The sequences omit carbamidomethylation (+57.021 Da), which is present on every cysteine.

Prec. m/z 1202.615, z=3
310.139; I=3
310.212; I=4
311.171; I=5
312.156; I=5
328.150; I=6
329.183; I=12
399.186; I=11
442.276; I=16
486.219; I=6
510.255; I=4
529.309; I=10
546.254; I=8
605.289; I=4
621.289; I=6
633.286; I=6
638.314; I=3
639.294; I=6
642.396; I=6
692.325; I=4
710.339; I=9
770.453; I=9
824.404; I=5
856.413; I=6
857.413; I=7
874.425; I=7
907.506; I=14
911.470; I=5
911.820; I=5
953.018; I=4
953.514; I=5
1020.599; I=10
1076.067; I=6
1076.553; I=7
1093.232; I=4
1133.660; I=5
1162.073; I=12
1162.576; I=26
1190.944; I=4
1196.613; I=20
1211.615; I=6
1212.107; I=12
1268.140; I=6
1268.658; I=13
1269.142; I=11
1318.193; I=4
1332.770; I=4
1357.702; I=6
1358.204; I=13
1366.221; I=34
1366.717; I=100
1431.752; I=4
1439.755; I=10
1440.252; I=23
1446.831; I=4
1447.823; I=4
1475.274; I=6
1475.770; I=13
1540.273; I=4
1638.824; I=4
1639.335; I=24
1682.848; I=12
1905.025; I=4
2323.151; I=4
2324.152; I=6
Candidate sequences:
1. QLSPTEAFPVLVGDMDN[Deamidated]SGSLNAQIIHQLSPGLR 45%
2. QLSPTEAFPVLVGDMDNSGSLN[Deamidated]AQIIHQLSPGLR 35%
3. none of these 20%
Explained peaks for the leading candidate: {"310.139": "int(PTE-H2O)", "310.212": "int(PVL)", "311.171": "b_3-H2O", "312.156": "b_3-NH3", "328.150": "int(PTE)", "329.183": "b_3", "399.186": "int(PTEA)", "442.276": "y_4", "510.255": "b_5-NH3", "529.309": "y_5", "546.254": "int(PTEAF)", "638.314": "b_6-H2O", "639.294": "b_6-NH3", "642.396": "y_6", "710.339": "b_7-NH3", "770.453": "y_7", "856.413": "b_8-H2O", "857.413": "b_8-NH3", "874.425": "b_8", "907.506": "y_8", "953.514": "y_18++", "1020.599": "y_9", "1076.553": "y_20++", "1093.232": "y_31+++", "1133.660": "y_10", "1162.576": "y_22++", "1196.613": "p-H2O+++", "1212.107": "y_23++", "1268.658": "y_24++", "1318.193": "y_25++", "1332.770": "y_12", "1357.702": "y_26-H2O++", "1358.204": "y_26-NH3++", "1366.717": "y_26++", "1431.752": "y_27-NH3++", "1440.252": "y_27++", "1446.831": "y_13", "1447.823": "y_13 13C", "1475.770": "y_28++", "1540.273": "y_29++", "1639.335": "y_31++", "1682.848": "y_32++", "2324.152": "y_22"}

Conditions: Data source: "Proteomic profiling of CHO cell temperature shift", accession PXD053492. The sample was prepared from Cricetulus griseus. Conditions of this sample: strain: CHO-K1 (monoclonal antibody producing); material: cells; medium: SFM-II; treatment: 37 °C (no shift). The protease used was trypsin. The measurements used Orbitrap Eclipse as the mass spectrometer and HCD for fragmentation.